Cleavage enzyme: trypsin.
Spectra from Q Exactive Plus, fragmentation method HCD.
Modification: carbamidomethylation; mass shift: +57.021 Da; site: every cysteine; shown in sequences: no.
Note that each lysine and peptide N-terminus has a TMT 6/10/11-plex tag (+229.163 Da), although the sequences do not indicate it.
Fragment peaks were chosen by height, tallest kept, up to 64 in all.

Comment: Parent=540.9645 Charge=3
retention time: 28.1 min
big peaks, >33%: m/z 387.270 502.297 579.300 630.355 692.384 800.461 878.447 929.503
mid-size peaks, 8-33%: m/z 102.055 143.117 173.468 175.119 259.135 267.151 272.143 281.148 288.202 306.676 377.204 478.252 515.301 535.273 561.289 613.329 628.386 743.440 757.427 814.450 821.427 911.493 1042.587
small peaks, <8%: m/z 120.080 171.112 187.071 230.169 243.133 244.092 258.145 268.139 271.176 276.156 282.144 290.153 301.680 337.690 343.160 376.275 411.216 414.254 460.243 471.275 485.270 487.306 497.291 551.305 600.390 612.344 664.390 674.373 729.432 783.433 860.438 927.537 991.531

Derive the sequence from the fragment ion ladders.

The 3+ precursor at m/z 540.9645 corresponds to a neutral mass of 1619.872 Da.

y series, read from the C-terminus, beginning at water plus a proton (19.018):
y1 175.119: +156.101 = R
y2 288.202: +113.083 = L/I
y3 387.270: +99.068 = V
y4 502.297: +115.027 = D
y5 630.355: +128.058 = Q
y6 743.440: +113.085 = L/I
y7 800.461: +57.021 = G
y8 929.503: +129.042 = E
y9 1042.587: +113.084 = L/I
What remains between the final y ion and the whole peptide (MH+)? 578.29 = a gap that could be W + Y, after taking off the terminal +229.16

Stepping through the b ions from the N-terminus, beginning from a proton (1.007):
b1 377.204: +376.197 = M(+15.99) with the terminal +229.16
b2 478.252: +101.048 = T
b3 579.300: +101.048 = T
b4 692.384: +113.084 = L/I
b5 821.427: +129.043 = E
b6 878.447: +57.020 = G
b7 991.531: +113.084 = L/I

The peptide that matches is M[Oxidation]TTLEGLQDVLR, with a calculated mass of 1619.876 Da. Caveat: nothing in these steps tells L from I.

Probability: 99%
Fragment ions:
- 102.055: immonium E
- 143.117: internal-GL-28
- 171.112: internal-GL
- 175.119: y1
- 187.071: internal-EG
- 230.169: tag ion
- 243.133: internal-LE
- 244.092: internal-QD
- 271.176: y2-17
- 288.202: y2
- 306.676: y5-18^2
- 343.160: internal-QDV
- 377.204: b1
- 387.270: y3
- 414.254: b2-64
- 460.243: b2-18
- 478.252: b2
- 485.270: y4-17
- 502.297: y4
- 515.301: b3-64
- 551.305: a3
- 561.289: b3-18
- 579.300: b3
- 612.344: y5-18
- 613.329: y5-17
- 628.386: b4-64
- 630.355: y5
- 664.390: a4
- 674.373: b4-18
- 692.384: b4
- 743.440: y6
- 757.427: b5-64
- 783.433: y7-17
- 800.461: y7
- 814.450: b6-64
- 821.427: b5
- 860.438: b6-18
- 878.447: b6
- 911.493: y8-18
- 927.537: b7-64
- 929.503: y8
- 991.531: b7
- 1042.587: y9